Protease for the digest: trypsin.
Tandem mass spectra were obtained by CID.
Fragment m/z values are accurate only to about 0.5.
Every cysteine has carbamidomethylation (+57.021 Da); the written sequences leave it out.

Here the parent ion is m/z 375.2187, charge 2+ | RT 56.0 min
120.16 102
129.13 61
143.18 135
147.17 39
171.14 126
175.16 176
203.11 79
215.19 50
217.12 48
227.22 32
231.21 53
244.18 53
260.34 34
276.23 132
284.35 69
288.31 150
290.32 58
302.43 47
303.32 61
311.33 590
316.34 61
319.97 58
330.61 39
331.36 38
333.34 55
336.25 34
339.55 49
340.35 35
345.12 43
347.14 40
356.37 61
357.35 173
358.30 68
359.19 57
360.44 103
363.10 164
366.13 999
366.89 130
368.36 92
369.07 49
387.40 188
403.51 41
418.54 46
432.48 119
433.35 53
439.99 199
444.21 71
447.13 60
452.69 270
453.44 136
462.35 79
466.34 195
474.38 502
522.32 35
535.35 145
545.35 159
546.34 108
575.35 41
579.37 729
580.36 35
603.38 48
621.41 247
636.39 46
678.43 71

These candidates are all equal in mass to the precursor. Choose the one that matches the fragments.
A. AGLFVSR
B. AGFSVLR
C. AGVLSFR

Result: B, AGFSVLR.

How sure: 0.99
Peak annotations: 120.16 immonium F | 129.13 b(2) | 175.16 y(1) | 276.23 b(3) | 288.31 y(2) | 311.33 y(5)²⁺ | 363.10 b(4) | 366.13 prec-H2O²⁺ | 387.40 y(3) | 444.21 b(5)-H2O | 462.35 b(5) | 474.38 y(4) | 575.35 b(6) | 603.38 y(5)-H2O | 621.41 y(5) | 678.43 y(6)